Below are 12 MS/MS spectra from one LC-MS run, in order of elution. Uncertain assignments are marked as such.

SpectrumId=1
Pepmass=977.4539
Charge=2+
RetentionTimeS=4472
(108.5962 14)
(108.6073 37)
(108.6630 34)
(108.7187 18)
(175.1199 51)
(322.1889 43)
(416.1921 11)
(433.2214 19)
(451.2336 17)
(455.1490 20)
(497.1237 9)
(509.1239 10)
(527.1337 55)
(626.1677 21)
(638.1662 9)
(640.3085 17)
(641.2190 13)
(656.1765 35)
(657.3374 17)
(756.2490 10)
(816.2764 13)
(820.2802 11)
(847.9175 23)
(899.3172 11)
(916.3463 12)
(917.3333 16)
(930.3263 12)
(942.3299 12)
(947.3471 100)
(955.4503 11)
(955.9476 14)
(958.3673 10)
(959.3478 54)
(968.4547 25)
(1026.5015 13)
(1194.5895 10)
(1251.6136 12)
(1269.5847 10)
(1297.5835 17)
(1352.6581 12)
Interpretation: SGDRGETGPAGPSGAP(+15.99)GPAGSR
Certainty: 0.35
Next best: nothing close
Annotation:
y1	175.1199
b4	416.1921
y7-NH3	640.3085
y7	657.3374
y19++	847.9175
parent-H2O++	968.4547
y12	1026.5015
y14	1194.5895
y15	1251.6136
a15	1269.5847
b15	1297.5835
y16	1352.6581

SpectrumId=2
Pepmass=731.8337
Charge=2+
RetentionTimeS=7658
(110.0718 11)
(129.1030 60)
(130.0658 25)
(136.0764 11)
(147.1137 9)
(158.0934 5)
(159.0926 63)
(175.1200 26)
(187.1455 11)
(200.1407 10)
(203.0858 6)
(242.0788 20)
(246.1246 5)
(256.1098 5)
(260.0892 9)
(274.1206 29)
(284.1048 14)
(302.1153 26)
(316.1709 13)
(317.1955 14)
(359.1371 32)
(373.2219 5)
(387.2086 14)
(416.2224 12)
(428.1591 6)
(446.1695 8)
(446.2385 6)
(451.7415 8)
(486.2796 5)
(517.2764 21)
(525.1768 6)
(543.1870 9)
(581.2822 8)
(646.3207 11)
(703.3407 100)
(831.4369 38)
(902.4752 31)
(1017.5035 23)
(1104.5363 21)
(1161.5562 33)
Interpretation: (+27.99)-SWGSDAKGEAEAAR
Certainty: 0.80
Next best: S(+27.99)WGSDAKGEAEAAR, probability 0.10
Same sequence; the site is what is uncertain.
Annotation (best match):
y1-NH3	158.0934
Imm-W	159.0926
y1	175.1200
internal-AK	200.1407
internal-GSD-H2O	242.0788
internal-GSD	260.0892
a2	274.1206
b2-H2O	284.1048
b2	302.1153
y3	317.1955
b3	359.1371
y8++	416.2224
b4-H2O	428.1591
b4	446.1695
y4	446.2385
y9++	451.7415
y5	517.2764
b5-H2O	543.1870
y12++	581.2822
y6	646.3207
y7	703.3407
y8	831.4369
y9	902.4752
y10	1017.5035
y11	1104.5363
y12	1161.5562

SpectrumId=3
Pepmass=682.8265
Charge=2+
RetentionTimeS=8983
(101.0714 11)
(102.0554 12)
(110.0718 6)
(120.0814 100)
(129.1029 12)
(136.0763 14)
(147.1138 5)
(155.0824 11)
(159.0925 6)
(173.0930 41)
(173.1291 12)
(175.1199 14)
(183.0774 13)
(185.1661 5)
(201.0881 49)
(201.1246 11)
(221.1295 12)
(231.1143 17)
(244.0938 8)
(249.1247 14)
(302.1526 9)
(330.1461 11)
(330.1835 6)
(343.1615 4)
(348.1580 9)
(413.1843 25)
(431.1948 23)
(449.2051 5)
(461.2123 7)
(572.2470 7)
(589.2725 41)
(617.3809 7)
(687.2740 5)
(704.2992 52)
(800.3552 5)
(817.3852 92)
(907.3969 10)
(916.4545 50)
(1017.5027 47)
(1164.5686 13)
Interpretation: EAFTVIDQNRDG
Certainty: 0.99
Next best: nothing close
Calculated mass: 1363.6368 Da
Precursor mass error: +1.2 ppm
Matched intensity: 83%
Backbone bonds with an ion: 7 of 11
Termini: one end was not made by the enzyme
Annotation:
Imm-Q	101.0714
a1	102.0554
Imm-F	120.0814
a2	173.0930
internal-TV-CO	173.1291
b2-H2O	183.0774
b2	201.0881
internal-TV	201.1246
internal-FT-CO	221.1295
internal-FT-H2O	231.1143
internal-DQ	244.0938
internal-FT	249.1247
b3-H2O	330.1461
b3	348.1580
b4-H2O	431.1948
b4	449.2051
y4	461.2123
y5-NH3	572.2470
y5	589.2725
y6-NH3	687.2740
y6	704.2992
y7-NH3	800.3552
y7	817.3852
y8	916.4545
y9	1017.5027
y10	1164.5686

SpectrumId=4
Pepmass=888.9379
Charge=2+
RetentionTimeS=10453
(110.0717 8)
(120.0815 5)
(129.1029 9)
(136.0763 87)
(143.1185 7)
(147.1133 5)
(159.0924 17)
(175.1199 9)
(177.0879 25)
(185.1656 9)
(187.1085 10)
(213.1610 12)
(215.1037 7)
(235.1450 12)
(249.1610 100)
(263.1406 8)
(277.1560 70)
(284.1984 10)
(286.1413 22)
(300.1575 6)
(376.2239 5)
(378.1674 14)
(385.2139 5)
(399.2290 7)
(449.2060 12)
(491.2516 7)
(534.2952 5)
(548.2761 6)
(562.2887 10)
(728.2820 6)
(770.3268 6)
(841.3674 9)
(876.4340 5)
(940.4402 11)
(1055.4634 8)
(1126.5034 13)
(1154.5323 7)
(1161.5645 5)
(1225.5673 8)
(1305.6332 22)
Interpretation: IYVDAVINHM(+15.99)SGNAVSA
Certainty: 0.60
Next best: nothing close
Annotation:
Imm-H	110.0717
Imm-Y	136.0763
y2	177.0879
internal-VI-CO	185.1656
internal-VS	187.1085
internal-VI	213.1610
internal-VD	215.1037
internal-YV-CO	235.1450
a2	249.1610
internal-YV	263.1406
b2	277.1560
internal-AVI	284.1984
internal-VDA	286.1413
b3	376.2239
internal-YVD	378.1674
internal-YVDA	449.2060
b4	491.2516
a5	534.2952
b5	562.2887

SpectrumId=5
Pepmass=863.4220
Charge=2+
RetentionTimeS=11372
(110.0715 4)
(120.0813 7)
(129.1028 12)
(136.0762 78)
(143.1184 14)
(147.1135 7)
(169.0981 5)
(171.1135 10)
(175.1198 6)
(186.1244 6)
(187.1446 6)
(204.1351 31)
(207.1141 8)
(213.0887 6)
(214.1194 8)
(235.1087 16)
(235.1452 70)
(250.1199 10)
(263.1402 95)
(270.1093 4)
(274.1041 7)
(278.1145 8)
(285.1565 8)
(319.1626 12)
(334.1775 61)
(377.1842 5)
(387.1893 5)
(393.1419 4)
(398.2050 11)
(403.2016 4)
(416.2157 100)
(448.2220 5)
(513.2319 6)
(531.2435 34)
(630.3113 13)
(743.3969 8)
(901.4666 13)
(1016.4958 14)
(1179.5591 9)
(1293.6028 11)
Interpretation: unassigned

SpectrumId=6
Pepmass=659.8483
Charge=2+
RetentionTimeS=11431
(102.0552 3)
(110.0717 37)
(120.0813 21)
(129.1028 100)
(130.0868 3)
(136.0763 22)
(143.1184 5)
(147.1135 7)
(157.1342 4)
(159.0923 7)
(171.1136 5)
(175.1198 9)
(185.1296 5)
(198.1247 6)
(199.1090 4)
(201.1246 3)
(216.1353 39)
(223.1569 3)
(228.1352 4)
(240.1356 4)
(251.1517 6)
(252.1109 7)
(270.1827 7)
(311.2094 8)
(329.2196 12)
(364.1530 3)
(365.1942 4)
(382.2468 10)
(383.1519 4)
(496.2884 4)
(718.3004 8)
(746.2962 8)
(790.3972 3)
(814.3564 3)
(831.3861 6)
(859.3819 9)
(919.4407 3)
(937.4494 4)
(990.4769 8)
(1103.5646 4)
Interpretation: SKIAEYMNHLI
Certainty: 0.99
Next best: nothing close
Calculated mass: 1317.6751 Da
Precursor mass error: +5.3 ppm
Matched intensity: 43%
Backbone bonds with an ion: 6 of 10
Termini: one end was not made by the enzyme
Annotation:
Imm-E	102.0552
Imm-H	110.0717
Imm-Y	136.0763
b2-H2O	198.1247
b2-NH3	199.1090
b2	216.1353
b3-H2O	311.2094
b3	329.2196
internal-AEY	364.1530
internal-NHL	365.1942
y3	382.2468
internal-MNH	383.1519
y4	496.2884
y6	790.3972
y7	919.4407
b8	937.4494
y8	990.4769
y9	1103.5646

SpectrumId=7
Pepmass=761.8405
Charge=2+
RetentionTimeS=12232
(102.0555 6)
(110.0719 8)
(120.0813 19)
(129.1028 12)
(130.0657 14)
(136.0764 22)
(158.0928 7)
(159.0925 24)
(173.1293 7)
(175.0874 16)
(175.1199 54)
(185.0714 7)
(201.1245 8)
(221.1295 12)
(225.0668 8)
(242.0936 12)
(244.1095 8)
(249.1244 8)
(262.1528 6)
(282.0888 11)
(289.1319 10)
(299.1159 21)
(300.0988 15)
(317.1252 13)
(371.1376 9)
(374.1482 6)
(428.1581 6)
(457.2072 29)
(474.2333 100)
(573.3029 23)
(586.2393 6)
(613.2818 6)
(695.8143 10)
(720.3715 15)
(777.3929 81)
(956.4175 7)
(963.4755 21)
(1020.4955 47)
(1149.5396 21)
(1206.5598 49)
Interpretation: NW(+15.99)GEGWGFVPSDR
Certainty: 0.75
Next best: nothing close
Annotation:
Imm-E	102.0555
Imm-F	120.0813
y1-NH3	158.0928
Imm-W	159.0925
y1	175.1199
internal-GW	244.1095
a2	289.1319
b2-H2O	299.1159
b2-NH3	300.0988
b2	317.1252
b3	374.1482
y4-NH3	457.2072
y4	474.2333
y5	573.3029
y12-H2O++	695.8143
y6	720.3715
y7	777.3929
y8	963.4755
y9	1020.4955
y10	1149.5396
y11	1206.5598

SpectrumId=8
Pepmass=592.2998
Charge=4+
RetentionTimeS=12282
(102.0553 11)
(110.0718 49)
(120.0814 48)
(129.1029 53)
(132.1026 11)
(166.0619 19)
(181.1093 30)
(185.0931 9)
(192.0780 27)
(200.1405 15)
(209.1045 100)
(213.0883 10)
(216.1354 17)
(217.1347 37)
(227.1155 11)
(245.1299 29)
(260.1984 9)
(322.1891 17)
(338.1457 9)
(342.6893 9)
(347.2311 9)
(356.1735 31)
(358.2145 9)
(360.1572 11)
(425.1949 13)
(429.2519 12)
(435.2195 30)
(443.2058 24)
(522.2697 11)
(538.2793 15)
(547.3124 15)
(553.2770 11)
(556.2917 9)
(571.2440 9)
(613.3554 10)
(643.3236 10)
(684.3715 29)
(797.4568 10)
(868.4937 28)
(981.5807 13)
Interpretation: AHFSISNS(-18.01)AEDPFIAIHAESKL
Certainty: 0.50
Next best: AHFSISNSAE(-18.01)DPFIAIHAESKL, probability 0.25; AHFSISNSAED(-18.01)PFIAIHAESKL, probability 0.05
Same sequence; the site is what is uncertain.
Annotation (best match):
Imm-E	102.0553
Imm-H	110.0718
Imm-F	120.0814
y1	132.1026
a2	181.1093
internal-DP-CO	185.0931
b2	209.1045
internal-DP	213.0883
internal-SK	216.1354
internal-PF-CO	217.1347
internal-PF	245.1299
y2	260.1984
internal-AIH	322.1891
internal-HAE	338.1457
y6++	342.6893
y3	347.2311
b3	356.1735
internal-PFI	358.2145
internal-DPF	360.1572
b4-H2O	425.1949
internal-PFIA	429.2519
b4	443.2058
b5-H2O	538.2793
y5	547.3124
b5	556.2917
y11++	613.3554
b6	643.3236
y6	684.3715
y7	797.4568
y8	868.4937
y9	981.5807

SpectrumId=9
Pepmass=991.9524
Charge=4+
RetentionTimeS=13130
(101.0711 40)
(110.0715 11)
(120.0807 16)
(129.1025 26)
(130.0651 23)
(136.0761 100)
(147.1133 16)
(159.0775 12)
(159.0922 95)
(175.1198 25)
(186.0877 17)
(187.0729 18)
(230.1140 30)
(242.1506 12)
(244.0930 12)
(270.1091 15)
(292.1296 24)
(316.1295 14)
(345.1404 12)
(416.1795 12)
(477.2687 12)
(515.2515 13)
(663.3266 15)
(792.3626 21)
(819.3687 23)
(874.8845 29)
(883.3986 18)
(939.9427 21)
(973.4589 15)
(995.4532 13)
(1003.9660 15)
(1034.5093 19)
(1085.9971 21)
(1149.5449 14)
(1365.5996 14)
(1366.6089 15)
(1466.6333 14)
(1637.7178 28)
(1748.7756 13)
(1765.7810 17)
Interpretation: GETQVTDQLTGYGQWEYQIQGNTSEDNKENSWTR with an M+2 precursor
Certainty: 0.80
Next best: GETQVTDQ(+0.98)LTGYGQWEYQIQGNTSEDNKENSWTR with an M+1 precursor, probability 0.05
The extra dalton could be deamidation or an isotope peak.
Annotation (best match):
Imm-Q	101.0711
Imm-Y	136.0761
a2	159.0775
Imm-W	159.0922
y1	175.1198
internal-GQ	186.0877
b2	187.0729
internal-TQ	230.1140
internal-QL	242.1506
internal-DQ	244.0930
b3-H2O	270.1091
internal-YQ	292.1296
internal-WE	316.1295
internal-TDQ	345.1404
b4	416.1795
b5	515.2515
y5	663.3266
y6	792.3626
y14++	819.3687
y15-NH3++	874.8845
y15++	883.3986
y16++	939.9427
y17-NH3++	995.4532
y17++	1003.9660
y8	1034.5093
y9	1149.5449
y11	1365.5996
y11 isotope	1366.6089
y12	1466.6333
y14	1637.7178
y15-NH3	1748.7756
y15	1765.7810

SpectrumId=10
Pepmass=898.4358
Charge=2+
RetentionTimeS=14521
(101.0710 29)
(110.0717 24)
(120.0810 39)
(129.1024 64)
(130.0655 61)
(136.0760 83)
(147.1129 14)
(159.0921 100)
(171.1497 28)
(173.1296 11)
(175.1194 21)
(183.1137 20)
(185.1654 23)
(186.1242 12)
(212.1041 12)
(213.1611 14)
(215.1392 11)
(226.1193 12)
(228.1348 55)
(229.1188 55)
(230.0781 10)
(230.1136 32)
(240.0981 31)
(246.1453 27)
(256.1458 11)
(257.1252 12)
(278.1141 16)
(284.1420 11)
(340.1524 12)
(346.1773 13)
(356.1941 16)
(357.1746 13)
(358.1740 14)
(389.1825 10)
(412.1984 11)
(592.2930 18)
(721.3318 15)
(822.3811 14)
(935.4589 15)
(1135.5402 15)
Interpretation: YNKWETIEAWTQQV
Certainty: 0.99
Next best: nothing close
Calculated mass: 1794.8577 Da
Precursor mass error: -0.4 ppm
Matched intensity: 49%
Backbone bonds with an ion: 7 of 13
Termini: one end was not made by the enzyme
Annotation:
Imm-Q	101.0710
Imm-Y	136.0760
Imm-W	159.0921
y2-H2O	228.1348
y2-NH3	229.1188
y2	246.1453
b2	278.1141
y3-H2O	356.1941
y3-NH3	357.1746
internal-TQQ	358.1740
b3-NH3	389.1825
b4	592.2930
b5	721.3318
b6	822.3811
b7	935.4589
b9	1135.5402

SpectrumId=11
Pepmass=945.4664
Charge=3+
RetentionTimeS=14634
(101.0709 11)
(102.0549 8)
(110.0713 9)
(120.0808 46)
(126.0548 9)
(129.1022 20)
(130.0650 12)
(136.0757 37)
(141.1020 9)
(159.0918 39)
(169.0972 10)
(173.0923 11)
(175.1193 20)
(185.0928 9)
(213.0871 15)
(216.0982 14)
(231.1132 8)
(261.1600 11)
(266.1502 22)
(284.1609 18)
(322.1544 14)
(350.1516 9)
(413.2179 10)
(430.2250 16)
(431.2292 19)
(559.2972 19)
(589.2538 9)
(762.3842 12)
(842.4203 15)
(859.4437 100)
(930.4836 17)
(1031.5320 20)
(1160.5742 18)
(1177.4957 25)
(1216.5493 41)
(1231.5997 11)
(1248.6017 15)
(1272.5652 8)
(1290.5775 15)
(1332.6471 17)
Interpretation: ATN(+0.98)GSGQATSTAELLVTAETAPPNFTQR
Certainty: 0.90
Next best: nothing close
Calculated mass: 2833.3730 Da
Precursor mass error: +1.5 ppm
Matched intensity: 55%
Backbone bonds with an ion: 11 of 27
Annotation:
Imm-Q	101.0709
Imm-E	102.0549
Imm-F	120.0808
internal-AP-CO	141.1020
internal-AP	169.0972
b2	173.0923
y1	175.1193
internal-APP	266.1502
y7++	430.2250
y6	762.3842
y7-NH3	842.4203
y7	859.4437
y8	930.4836
y9	1031.5320
y10	1160.5742
b13	1177.4957
y11	1231.5997
b14-H2O	1272.5652
b14	1290.5775
y12	1332.6471

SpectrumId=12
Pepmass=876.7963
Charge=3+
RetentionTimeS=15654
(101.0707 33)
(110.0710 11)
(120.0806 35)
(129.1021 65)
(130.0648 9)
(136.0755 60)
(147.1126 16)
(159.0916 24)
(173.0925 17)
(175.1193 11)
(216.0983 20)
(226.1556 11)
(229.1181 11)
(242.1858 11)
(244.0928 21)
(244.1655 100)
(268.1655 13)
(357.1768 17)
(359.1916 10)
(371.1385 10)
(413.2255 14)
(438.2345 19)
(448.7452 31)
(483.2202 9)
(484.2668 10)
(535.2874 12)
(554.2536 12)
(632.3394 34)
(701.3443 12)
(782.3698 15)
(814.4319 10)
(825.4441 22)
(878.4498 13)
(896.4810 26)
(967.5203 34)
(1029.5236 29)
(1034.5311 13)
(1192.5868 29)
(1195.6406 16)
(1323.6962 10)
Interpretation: ATLKPEGQAALDQLYSQLS(+27.99)NLDPK
Certainty: 0.85
Next best: nothing close
Calculated mass: 2627.3443 Da
Precursor mass error: +8.7 ppm
Matched intensity: 76%
Backbone bonds with an ion: 13 of 23
Annotation:
Imm-Q	101.0707
y1-H2O	129.1021
Imm-Y	136.0755
y1	147.1126
b2	173.0925
internal-SQ	216.0983
y2-H2O	226.1556
internal-LD	229.1181
internal-LK	242.1858
internal-DQ	244.0928
y2	244.1655
b3-H2O	268.1655
internal-LDQ	357.1768
y3	359.1916
b8++	413.2255
b9++	448.7452
internal-PEGQA	483.2202
b10++	484.2668
internal-PEGQAA	554.2536
y6	701.3443
y7	814.4319
b8	825.4441
b9	896.4810
b10	967.5203
y9	1029.5236
y10	1192.5868
b12	1195.6406
b13	1323.6962

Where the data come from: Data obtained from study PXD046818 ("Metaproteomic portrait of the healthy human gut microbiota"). Re-analysis of ten public label-free fecal metaproteomics datasets from healthy adults across several countries, aiming to define core and variable gut microbial functions and taxon contributions to metabolic pathways. Results are rank-based or averaged across datasets because preparation and analytical methods differ. Recorded for this sample: organism: human gut metagenome; material: feces; clinical group: healthy. Proteins were digested with trypsin. The peptide ions were fragmented by HCD; the mass spectrometer was orbitrap.